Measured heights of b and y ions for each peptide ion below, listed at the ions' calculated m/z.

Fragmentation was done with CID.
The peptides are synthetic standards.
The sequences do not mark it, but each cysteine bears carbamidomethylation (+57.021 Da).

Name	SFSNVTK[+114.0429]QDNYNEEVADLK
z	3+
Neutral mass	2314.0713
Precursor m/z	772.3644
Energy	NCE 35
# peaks
[235.108, 7%] "b_2"
[260.197, 15%] "y_2"
[322.140, 4%] "b_3"
[337.690, 1%] "y_6²⁺"
[375.224, 9%] "y_3"
[402.211, 4%] "y_7²⁺"
[436.183, 4%] "b_4"
[439.722, 4%] "b_7²⁺"
[446.261, 21%] "y_4"
[459.232, 3%] "y_8²⁺"
[503.751, 62%] "b_8²⁺"
[535.251, 31%] "b_5"
[540.764, 6%] "y_9²⁺"
[545.329, 16%] "y_5"
[561.265, 7%] "b_9²⁺"
[597.786, 7%] "y_10²⁺"
[618.286, 29%] "b_10²⁺"
[636.299, 11%] "b_6"
[655.299, 13%] "y_11²⁺"
[674.372, 33%] "y_6"
[699.818, 21%] "b_11²⁺"
[719.328, 37%] "y_12²⁺"
[756.839, 15%] "b_12²⁺"
[803.415, 22%] "y_7"
[821.361, 8%] "b_13²⁺"
[840.397, 45%] "y_13²⁺"
[878.437, 18%] "b_7"
[885.882, 3%] "b_14²⁺"
[890.921, 100%] "y_14²⁺"
[917.457, 43%] "y_8"
[935.416, 10%] "b_15²⁺"
[940.455, 42%] "y_15²⁺"
[997.477, 27%] "y_16²⁺"
[1006.495, 13%] "b_8"
[1028.448, 19%] "b_17²⁺"
[1040.993, 69%] "y_17²⁺"
[1080.521, 12%] "y_9"
[1084.990, 5%] "b_18²⁺"
[1114.527, 1%] "y_18²⁺"
[1121.522, 5%] "b_9"
[1194.564, 4%] "y_10"
[1235.565, 2%] "b_10"
[1309.591, 5%] "y_11"
[1398.628, 2%] "b_11"
[1437.649, 1%] "y_12"

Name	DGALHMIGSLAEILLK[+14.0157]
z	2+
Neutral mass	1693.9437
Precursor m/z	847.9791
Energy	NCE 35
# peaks
[274.213, 2%] "y_2"
[387.297, 4%] "y_3"
[494.236, 24%] "b_5"
[498.253, 1%] "b_10²⁺"
[500.381, 8%] "y_4"
[598.292, 3%] "b_12²⁺"
[625.276, 41%] "b_6"
[629.423, 6%] "y_5"
[654.834, 3%] "b_13²⁺"
[669.894, 60%] "y_12²⁺"
[700.460, 14%] "y_6"
[711.376, 4%] "b_14²⁺"
[726.436, 9%] "y_13²⁺"
[738.360, 50%] "b_7"
[761.955, 12%] "y_14²⁺"
[767.919, 2%] "b_15²⁺"
[790.466, 52%] "y_15²⁺"
[795.382, 12%] "b_8"
[813.544, 8%] "y_7"
[882.414, 5%] "b_9"
[900.576, 17%] "y_8"
[957.598, 100%] "y_9"
[995.498, 5%] "b_10"
[1066.535, 5%] "b_11"
[1070.682, 88%] "y_10"
[1195.578, 8%] "b_12"
[1201.722, 73%] "y_11"
[1308.662, 4%] "b_13"
[1338.781, 16%] "y_12"
[1421.746, 3%] "b_14"
[1534.830, 3%] "b_15"

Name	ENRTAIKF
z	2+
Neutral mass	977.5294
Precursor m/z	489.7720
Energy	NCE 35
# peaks
[166.086, 17%] "y_1"
[244.093, 1%] "b_2"
[294.181, 26%] "y_2"
[343.185, 4%] "b_6²⁺"
[368.229, 5%] "y_6²⁺"
[400.194, 5%] "b_3"
[407.265, 29%] "y_3"
[425.251, 29%] "y_7²⁺"
[478.302, 3%] "y_4"
[572.279, 9%] "b_5"
[579.350, 6%] "y_5"
[685.363, 100%] "b_6"
[735.451, 3%] "y_6"
[813.458, 26%] "b_7"